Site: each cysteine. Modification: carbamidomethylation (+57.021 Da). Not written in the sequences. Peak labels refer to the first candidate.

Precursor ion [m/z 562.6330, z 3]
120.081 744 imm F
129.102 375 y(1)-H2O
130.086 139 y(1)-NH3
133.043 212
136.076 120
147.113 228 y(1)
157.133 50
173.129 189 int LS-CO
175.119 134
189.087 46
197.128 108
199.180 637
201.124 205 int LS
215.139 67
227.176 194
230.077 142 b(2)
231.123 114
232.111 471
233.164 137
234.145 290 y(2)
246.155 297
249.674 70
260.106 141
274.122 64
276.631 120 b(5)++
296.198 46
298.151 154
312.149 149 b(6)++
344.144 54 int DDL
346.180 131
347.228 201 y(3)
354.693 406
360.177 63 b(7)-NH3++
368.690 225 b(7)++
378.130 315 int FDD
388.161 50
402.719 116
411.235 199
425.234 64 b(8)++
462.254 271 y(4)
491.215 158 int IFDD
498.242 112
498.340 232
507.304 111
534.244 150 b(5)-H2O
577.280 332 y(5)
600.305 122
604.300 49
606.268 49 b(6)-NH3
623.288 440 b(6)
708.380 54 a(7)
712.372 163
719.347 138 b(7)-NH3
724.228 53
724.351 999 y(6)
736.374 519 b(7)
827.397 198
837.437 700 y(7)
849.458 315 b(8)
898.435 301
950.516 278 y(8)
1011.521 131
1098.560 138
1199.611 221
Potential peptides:
  DNGKHALIIFDDLSK	0.99
Chemical formula: C75H120N20O24 | Calculated monoisotopic mass: 1684.8784 Da | Precursor error: -0.7 ppm | Explained intensity: 58% | Bonds covered: 11 of 14 | Neutral mass: 1684.877 Da | Residues whose order the peaks leave open: D1-N2, G3-H5
Likely co-fragmented peptide: ILCVTSLADTLHDAR (3+, m/z 562.30): y(1) 175.119, b(2) 227.176, y(2) 246.155, y(4) 498.242, y(6) 712.372, y(7) 827.397, y(8) 898.435, y(9) 1011.521, y(10) 1098.560

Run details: Organism: Caenorhabditis elegans. Peptides were generated by digestion with trypsin. MS instrument: Q Exactive HF | fragmentation: HCD.